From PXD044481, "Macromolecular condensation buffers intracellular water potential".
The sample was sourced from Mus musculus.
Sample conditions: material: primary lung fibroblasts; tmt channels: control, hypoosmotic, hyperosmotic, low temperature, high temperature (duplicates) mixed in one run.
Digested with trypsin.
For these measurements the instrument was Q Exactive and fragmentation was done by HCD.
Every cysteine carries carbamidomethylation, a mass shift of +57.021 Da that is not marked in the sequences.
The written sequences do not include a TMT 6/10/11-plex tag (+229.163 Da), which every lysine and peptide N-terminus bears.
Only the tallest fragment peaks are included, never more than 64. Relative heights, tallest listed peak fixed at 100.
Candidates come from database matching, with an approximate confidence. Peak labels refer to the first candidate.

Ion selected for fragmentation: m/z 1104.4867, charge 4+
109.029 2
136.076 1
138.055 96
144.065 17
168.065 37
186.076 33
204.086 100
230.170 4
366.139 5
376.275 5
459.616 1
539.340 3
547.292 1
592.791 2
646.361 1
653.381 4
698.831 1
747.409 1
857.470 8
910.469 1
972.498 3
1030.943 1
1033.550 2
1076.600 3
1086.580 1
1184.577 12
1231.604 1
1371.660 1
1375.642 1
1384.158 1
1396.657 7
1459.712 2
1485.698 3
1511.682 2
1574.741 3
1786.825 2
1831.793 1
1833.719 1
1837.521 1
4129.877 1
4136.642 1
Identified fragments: imm(Y) (136.076), ox HexNAc fragment (138.055), ox HexNAc fragment (144.065), ox HexNAc-2H2O (168.065), ox HexNAc-H2O (186.076), ox HexNAc (204.086), tag ion (230.170), ox HexHexNAc (366.139), y1 (376.275), y2 (539.340), y8^2 (592.791), y3 (653.381), y10^2 (698.831), y5 (857.470), y6 (972.498), y8 (1184.577), b10 (1371.660), Y0^2 (1384.158), y10 (1396.657), Y1^2 (1485.698), y11 (1511.682)
Hits:
- NVTYGTYLDDPDPDDGFNYK plus an N-glycan near 1648 Da; its composition is open: 0.90